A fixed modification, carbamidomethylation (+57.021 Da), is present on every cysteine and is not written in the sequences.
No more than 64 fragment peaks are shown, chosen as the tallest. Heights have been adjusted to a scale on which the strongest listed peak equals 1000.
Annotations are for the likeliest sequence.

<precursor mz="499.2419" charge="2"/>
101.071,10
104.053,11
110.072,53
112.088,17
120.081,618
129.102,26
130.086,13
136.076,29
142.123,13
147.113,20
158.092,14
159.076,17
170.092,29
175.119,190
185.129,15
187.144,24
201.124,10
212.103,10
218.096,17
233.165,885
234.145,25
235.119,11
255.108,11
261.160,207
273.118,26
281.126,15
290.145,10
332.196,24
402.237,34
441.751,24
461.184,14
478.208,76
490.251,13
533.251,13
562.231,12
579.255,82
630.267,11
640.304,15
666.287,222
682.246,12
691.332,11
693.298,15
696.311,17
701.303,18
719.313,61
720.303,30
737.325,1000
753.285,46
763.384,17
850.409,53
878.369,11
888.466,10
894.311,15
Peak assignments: immonium M 104.053, immonium R-NH3 112.088, immonium F 120.081, y1-NH3 158.092, int. AS 159.076, y1 175.119, int. IA 185.129, a2 233.165, b2 261.160, y2-NH3 273.118, y5-H2O^2 281.126, y2 290.145, b3 332.196, y4-NH3 461.184, y4 478.208, y5-NH3 562.231, y5 579.255, y6 666.287, y7-H2O 719.313, y7-NH3 720.303, y7 737.325, y8 850.409
Call: FIASTGMDR (0.99)
PTMs: none; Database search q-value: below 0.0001; Protein: Pre-mRNA-processing factor 19 (PRPF19, Q9UMS4); Protein positions: 489-497; Taxon: Homo sapiens

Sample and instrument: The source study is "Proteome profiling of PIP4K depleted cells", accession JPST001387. Organism of origin: Homo sapiens. Conditions of this sample: strain: U2OS; material: cells. Proteolysis was carried out with trypsin. The instrument in this experiment was Q Exactive.